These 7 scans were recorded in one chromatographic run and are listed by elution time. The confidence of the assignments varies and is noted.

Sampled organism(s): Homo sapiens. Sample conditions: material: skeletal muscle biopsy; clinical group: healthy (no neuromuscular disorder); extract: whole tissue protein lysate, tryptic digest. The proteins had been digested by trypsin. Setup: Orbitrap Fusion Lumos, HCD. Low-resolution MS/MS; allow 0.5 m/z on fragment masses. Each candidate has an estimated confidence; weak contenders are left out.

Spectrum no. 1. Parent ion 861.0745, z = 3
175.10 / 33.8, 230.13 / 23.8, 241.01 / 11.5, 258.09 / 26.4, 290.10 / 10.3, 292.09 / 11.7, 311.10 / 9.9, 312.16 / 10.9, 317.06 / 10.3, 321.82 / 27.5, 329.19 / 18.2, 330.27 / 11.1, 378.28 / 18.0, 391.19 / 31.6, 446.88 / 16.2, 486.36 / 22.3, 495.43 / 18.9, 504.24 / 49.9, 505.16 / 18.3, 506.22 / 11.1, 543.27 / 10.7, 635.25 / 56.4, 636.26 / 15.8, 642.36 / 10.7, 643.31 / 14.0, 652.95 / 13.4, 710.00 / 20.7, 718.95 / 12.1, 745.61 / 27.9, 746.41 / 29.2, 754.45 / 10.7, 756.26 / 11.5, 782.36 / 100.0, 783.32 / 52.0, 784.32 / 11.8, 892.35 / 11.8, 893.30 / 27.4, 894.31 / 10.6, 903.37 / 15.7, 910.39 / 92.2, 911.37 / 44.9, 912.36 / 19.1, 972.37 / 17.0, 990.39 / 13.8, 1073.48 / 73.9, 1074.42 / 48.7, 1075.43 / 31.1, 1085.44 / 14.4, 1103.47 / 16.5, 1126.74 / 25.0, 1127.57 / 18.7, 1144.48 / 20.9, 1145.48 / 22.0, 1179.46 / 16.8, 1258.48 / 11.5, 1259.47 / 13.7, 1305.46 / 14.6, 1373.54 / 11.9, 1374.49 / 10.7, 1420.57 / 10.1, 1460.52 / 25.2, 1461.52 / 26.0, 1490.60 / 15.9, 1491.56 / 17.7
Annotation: y1 +R (175.10) | y2 +D (290.10) | y3 +T (391.19) | y4 +L (504.24) | y5 +M (635.25) | y6 +F (782.36) | y7 +Q (910.39) | y8 +Y (1073.48) | y9 +A (1144.48) | y10 +N (1258.48) | y11 +D (1373.54) | y12 +S (1460.52) | y19^2 (1126.74) | b2 +QE (258.09) | b3 +A (329.19) | b13^2 (718.95) | b14^2 +A (754.45) | b2-NH3 (241.01) | b3-H2O (311.10) | b3-NH3 (312.16) | b6-H2O (642.36) | b6-NH3 (643.31) | b7-NH3 (756.26) | b8-NH3 (903.37) | b9-NH3 (990.39) | b10-NH3 (1103.47) | b12-H2O^2 (652.95) | b13-H2O^2 (710.00) | a2 (230.13) | y7-H2O or a8 (892.35) | y5 13C (636.26) | y6 13C (783.32) | y7 13C (911.37) | y8 13C (1074.42) | y11 13C (1374.49) | y12 13C (1461.52)
First choice: QEAPPHIFSISDNAYQFMLTDR isolated at M+1 (0.45); or QEAPPHIFSISDN(deam)AYQFMLTDR (0.25); or QEAPPHIFSISDNAYQ(deam)FMLTDR (0.15)

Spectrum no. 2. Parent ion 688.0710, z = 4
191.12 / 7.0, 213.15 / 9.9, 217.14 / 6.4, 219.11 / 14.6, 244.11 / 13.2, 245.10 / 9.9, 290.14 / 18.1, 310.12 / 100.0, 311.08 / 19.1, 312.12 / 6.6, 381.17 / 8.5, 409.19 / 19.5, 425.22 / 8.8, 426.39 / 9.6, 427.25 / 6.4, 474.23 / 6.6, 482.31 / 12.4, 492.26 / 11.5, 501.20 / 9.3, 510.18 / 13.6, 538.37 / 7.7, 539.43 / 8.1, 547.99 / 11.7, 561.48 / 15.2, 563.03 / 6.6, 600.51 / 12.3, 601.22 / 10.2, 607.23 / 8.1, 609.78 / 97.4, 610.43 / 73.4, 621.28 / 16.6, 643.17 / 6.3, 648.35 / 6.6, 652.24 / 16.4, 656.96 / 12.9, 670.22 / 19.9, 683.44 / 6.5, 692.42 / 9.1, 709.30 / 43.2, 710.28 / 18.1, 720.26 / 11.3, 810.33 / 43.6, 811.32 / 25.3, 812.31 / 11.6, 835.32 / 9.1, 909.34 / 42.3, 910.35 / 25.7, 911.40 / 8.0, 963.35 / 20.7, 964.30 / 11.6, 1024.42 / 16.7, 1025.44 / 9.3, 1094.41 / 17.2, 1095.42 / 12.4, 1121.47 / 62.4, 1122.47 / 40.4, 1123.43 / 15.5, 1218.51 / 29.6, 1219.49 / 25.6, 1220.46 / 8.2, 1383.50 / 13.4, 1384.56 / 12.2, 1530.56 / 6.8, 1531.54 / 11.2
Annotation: y2 +YK (310.12) | y3 +D (425.22) | y3^2 (213.15) | y4 +L (538.37) | y5 +N (652.24) | y6 +G (709.30) | y7 +T (810.33) | y8 +V (909.34) | y9 +D (1024.42) | y10 +P (1121.47) | y10^2 (561.48) | y11 +P (1218.51) | y11^2 (609.78) | b4 (492.26) | b6 +EV (720.26) | b7 +D (835.32) | b8 +Q (963.35) | b8^2 (482.31) | b9 +M (1094.41) | b9^2 (547.99) | b11^2 +FA (656.96) | b12 +A (1383.50) | b12^2 (692.42) | b13 +F (1530.56) | b2-H2O (217.14) | b4-H2O (474.23) | b5 or b10^2 (621.28) | y6 13C (710.28) | y7 13C (811.32) | y8 13C (910.35) | b8 13C (964.30) | y9 13C (1025.44) | b9 13C (1095.42) | y10 13C (1122.47) | y11 13C (1219.49) | b12 13C (1384.56)
First choice: FSKEEVDQMFAAFPPDVTGNLDYK isolated at M+1 (0.50); or FSKEEVDQ(deam)MFAAFPPDVTGNLDYK (0.20); or FSKEEVDQMFAAFPPDVTGN(deam)LDYK (0.05)

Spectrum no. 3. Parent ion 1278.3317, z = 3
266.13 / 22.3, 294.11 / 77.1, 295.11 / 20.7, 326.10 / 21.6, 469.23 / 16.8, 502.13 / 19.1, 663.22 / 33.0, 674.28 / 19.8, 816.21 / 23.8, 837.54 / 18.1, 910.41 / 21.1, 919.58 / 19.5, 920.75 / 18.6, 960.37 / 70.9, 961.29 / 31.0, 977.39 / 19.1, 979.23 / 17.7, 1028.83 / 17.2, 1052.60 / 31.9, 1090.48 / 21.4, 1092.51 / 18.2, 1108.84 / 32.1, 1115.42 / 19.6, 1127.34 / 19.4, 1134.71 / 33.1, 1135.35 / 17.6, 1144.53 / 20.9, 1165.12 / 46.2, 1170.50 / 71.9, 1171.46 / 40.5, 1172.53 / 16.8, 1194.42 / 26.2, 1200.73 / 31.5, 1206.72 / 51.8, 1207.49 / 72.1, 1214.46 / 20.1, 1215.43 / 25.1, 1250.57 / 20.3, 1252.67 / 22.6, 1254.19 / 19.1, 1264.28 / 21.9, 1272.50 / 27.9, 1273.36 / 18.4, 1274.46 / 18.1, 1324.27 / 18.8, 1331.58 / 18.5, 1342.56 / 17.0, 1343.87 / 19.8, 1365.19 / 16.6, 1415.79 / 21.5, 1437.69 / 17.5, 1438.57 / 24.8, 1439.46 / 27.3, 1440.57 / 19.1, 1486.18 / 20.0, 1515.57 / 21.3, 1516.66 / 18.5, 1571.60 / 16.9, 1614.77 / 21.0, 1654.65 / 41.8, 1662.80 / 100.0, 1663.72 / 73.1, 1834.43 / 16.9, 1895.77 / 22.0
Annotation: y8 (960.37) | y10 +PI (1170.50) | y12 +AT (1342.56) | y20^2 (1090.48) | y22^2 +SF (1207.49) | y23^2 +L (1264.28) | y31^3 (1108.84) | y34^3 +PPV (1206.72) | b26^2 (1331.58) | b35-H2O^2 (1834.43) | y31^2 or b32-H2O^2 (1662.80) | y8 13C (961.29) | y10 13C (1171.46)
First choice: TNPPVPPSGDTELLSFPVEIQVTAATPIPEQDKESK isolated at M+1 (0.60)

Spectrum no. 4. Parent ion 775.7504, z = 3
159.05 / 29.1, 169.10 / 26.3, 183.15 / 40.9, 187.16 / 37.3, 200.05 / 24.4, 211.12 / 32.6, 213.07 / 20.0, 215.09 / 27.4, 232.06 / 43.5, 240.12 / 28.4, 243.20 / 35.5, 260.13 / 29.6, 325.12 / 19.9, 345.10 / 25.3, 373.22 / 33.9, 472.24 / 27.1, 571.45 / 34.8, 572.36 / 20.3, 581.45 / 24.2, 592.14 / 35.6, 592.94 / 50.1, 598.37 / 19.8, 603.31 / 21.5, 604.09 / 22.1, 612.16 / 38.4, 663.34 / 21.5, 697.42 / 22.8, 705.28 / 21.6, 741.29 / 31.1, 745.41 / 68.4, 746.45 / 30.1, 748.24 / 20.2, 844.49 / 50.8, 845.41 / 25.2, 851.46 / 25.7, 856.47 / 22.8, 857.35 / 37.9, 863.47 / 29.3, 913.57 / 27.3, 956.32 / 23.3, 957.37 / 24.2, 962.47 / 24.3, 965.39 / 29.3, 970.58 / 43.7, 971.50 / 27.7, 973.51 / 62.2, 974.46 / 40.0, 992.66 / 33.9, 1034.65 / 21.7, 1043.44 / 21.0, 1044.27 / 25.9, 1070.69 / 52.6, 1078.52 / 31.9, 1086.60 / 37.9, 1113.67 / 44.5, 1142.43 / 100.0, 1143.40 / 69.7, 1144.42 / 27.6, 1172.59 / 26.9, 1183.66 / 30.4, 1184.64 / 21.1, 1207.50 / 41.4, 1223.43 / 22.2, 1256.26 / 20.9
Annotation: y2 +IK (260.13) | y3 +I (373.22) | y4 +V (472.24) | y5 +V (571.45) | y7 +SS (745.41) | y8 +V (844.49) | y9 +E (973.51) | y10 +L (1086.60) | y11 +P (1183.66) | y11^2 (592.14) | y16^2 (863.47) | y17^2 +T (913.57) | y18^2 +N (970.58) | y19^2 +Q (1034.65) | y21^2 +SA (1113.67) | b7 (748.24) | b11 (1142.43) | b14^2 +PLE (741.29) | b2-H2O (169.10) | b3-H2O (240.12) | a2 (159.05) | b2 or y3^2 (187.16) | y7 13C (746.45) | y8 13C (845.41) | y9 13C (974.46) | b11 13C (1143.40) | y11 13C (1184.64)
First choice: VSAQNTFGISDPLEVSSVVIIK with a sodium ion in place of a proton (+21.982 Da); the site is not settled (0.90)

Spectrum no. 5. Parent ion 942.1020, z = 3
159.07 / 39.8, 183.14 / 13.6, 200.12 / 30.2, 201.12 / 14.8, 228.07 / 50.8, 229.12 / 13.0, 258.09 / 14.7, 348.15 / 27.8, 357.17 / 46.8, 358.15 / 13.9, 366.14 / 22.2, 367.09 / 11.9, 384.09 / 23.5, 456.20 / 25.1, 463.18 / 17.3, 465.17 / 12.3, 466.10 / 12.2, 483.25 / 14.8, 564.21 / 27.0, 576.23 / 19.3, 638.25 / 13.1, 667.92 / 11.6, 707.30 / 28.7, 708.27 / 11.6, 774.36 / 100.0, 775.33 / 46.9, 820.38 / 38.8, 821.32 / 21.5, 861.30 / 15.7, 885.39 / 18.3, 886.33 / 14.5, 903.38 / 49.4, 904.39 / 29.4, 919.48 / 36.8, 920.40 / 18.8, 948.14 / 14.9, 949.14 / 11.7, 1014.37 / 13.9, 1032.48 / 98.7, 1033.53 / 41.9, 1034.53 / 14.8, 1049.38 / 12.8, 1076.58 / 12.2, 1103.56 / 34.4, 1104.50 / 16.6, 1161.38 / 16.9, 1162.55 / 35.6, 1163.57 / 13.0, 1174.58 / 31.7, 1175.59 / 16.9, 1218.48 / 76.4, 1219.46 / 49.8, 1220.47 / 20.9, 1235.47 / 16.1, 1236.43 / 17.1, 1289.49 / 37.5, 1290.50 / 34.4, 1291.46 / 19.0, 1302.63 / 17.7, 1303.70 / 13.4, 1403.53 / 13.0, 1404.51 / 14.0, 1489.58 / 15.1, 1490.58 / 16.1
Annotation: y4 (348.15) | y5 +D (463.18) | y6 +T (564.21) | y8 +PL (774.36) | y9 +E (903.38) | y10 +E (1032.48) | y11 +W (1218.48) | y12 +A (1289.49) | y14 +SL (1489.58) | b2 +NL (228.07) | b3 +E (357.17) | b4 +V (456.20) | b9 (1049.38) | b11 +GE (1235.47) | b12^2 +V (667.92) | y9-H2O (885.39) | y10-H2O (1014.37) | a2 (200.12) | imm. W (159.07) | b3 13C (358.15) | y8 13C (775.33) | y9 13C (904.39) | y10 13C (1033.53) | y11 13C (1219.46) | y12 13C (1290.50) | y14 13C (1490.58)
First choice: NLEVTETFDGEVSLAWEEPLTDGGSK isolated at M+1 (0.50)

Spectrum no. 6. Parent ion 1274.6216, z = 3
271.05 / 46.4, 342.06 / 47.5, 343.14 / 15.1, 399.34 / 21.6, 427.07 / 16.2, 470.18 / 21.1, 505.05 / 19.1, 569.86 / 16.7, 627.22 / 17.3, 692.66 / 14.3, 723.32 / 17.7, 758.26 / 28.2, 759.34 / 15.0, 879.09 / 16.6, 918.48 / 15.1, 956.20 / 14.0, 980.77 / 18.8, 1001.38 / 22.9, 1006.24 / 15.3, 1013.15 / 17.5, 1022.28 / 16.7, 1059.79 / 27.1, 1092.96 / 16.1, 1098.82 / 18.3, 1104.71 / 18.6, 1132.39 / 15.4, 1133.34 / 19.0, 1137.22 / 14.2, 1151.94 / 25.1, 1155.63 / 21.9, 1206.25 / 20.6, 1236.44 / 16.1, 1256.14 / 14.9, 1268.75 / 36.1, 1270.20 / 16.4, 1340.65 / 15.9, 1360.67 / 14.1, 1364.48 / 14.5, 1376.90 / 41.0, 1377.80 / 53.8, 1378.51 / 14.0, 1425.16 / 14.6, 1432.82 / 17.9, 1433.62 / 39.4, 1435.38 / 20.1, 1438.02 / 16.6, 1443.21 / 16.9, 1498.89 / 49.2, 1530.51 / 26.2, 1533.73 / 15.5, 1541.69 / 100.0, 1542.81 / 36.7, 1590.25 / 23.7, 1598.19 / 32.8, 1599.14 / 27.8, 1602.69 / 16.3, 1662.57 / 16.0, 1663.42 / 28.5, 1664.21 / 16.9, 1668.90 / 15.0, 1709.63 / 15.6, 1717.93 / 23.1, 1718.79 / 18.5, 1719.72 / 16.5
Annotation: -
First choice: no confident match

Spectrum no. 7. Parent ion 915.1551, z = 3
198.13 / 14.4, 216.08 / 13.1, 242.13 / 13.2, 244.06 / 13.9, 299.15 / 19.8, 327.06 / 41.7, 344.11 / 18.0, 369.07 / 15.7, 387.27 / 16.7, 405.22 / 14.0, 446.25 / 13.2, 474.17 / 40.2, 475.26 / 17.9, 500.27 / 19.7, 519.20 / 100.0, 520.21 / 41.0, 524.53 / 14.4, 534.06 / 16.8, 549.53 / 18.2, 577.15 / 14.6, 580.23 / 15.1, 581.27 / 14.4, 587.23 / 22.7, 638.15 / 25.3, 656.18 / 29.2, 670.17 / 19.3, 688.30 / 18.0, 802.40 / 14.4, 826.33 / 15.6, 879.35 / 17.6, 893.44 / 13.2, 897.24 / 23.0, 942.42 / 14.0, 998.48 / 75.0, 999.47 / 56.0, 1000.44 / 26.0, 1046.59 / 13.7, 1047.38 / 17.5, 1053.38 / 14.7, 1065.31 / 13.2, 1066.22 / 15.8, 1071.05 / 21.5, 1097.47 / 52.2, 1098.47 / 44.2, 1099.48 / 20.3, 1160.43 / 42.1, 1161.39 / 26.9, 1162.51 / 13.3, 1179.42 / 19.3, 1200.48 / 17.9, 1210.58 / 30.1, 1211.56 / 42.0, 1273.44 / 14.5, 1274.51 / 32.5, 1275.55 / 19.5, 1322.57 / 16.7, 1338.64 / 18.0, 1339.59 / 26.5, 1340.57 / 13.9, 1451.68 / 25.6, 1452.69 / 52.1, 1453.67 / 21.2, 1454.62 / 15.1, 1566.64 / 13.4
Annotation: y4 (519.20) | y5 +H (656.18) | y7 +AV (826.33) | y9 +GD (998.48) | y10 +V (1097.47) | y11 +L (1210.58) | y12 +Q (1338.64) | y13 +L (1451.68) | y22^2 (1200.48) | b2 +QS (216.08) | b4 +GA (344.11) | b9 (879.35) | b11 +EG (1065.31) | b4-NH3 (327.06) | b5-NH3 (474.17) | b6-NH3 (587.23) | b11-H2O (1047.38) | b12-H2O (1160.43) | y4 13C (520.21) | y9 13C (999.47) | y10 13C (1098.47) | b12-H2O 13C (1161.39)
First choice: QSGAFLSTSEGLILQLVGDAVHPQFK isolated at M+1 (0.75)